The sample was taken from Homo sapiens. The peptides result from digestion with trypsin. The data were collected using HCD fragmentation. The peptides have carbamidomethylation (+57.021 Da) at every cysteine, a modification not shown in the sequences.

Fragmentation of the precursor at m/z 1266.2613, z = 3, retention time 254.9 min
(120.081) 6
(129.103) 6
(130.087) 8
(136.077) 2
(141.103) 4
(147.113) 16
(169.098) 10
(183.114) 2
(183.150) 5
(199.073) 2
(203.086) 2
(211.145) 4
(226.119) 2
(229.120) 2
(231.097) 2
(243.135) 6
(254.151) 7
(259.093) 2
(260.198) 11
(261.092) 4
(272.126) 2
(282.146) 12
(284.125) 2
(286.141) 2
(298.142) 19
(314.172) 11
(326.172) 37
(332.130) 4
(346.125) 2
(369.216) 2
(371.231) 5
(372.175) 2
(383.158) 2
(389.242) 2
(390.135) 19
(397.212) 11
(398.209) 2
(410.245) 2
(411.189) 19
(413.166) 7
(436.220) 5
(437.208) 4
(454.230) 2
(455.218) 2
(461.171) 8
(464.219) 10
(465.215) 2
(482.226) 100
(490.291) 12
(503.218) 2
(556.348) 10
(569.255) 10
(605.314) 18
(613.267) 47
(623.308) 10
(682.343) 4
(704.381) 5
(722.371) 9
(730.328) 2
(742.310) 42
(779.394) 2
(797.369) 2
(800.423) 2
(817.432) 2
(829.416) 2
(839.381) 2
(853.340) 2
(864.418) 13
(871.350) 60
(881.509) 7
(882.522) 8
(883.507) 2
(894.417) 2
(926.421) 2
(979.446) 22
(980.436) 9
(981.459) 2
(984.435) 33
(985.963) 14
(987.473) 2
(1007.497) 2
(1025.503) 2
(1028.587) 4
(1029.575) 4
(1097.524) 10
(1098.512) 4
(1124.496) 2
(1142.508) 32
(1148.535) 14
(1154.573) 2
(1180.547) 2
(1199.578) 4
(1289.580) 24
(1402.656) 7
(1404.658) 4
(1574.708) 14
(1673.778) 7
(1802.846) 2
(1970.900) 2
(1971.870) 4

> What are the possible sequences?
{"[Gln->pyro-Glu]-QGLEAMEEILTSSEPLDPAEVGDLFYDCVDTEIK": "99%"}

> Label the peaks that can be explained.
147.113 -> y1 | 260.198 -> y2 | 389.242 -> y3 | 490.291 -> y4 | 605.314 -> y5 | 704.381 -> y6 | 864.418 -> y7 | 979.446 -> y8 | 1142.508 -> y9 | 1289.580 -> y10 | 1402.656 -> y11 | 1574.708 -> y13 | 1673.778 -> y14 | 1970.900 -> y17 | 985.963 -> y17++ | 1148.535 -> y20++ | 282.146 -> b3 | 411.189 -> b4 | 482.226 -> b5 | 613.267 -> b6 | 742.310 -> b7 | 871.350 -> b8 | 984.435 -> b9 | 1097.524 -> b10 | 129.103 -> y1-H2O | 130.087 -> y1-NH3 | 371.231 -> y3-H2O | 1124.496 -> y9-H2O | 464.219 -> b5-H2O | 853.340 -> b8-H2O | 1180.547 -> b11-H2O | 254.151 -> a3 | 454.230 -> a5 | 141.103 -> internal PA-CO | 169.098 -> internal PA | 183.150 -> internal PL-CO | 203.086 -> internal AM | 211.145 -> internal PL | 229.120 -> internal LD | 231.097 -> internal TE | 243.135 -> internal LE | 259.093 -> internal EE | 261.092 -> internal ME | 272.126 -> internal VGD | 284.125 -> internal DPA | 286.141 -> internal EVG | 298.142 -> internal PAE | 314.172 -> internal LEA | 326.172 -> internal PLD | 332.130 -> internal EAM | 346.125 -> internal DTE | 372.175 -> internal EEI | 390.135 -> internal MEE | 397.212 -> internal LDPA | 413.166 -> internal DPAE | 455.218 -> internal EPLD | 461.171 -> internal EAME | 503.218 -> internal MEEI | 569.255 -> internal PAEVGD | 623.308 -> internal PLDPAE | 120.081 -> F immonium | 136.077 -> Y immonium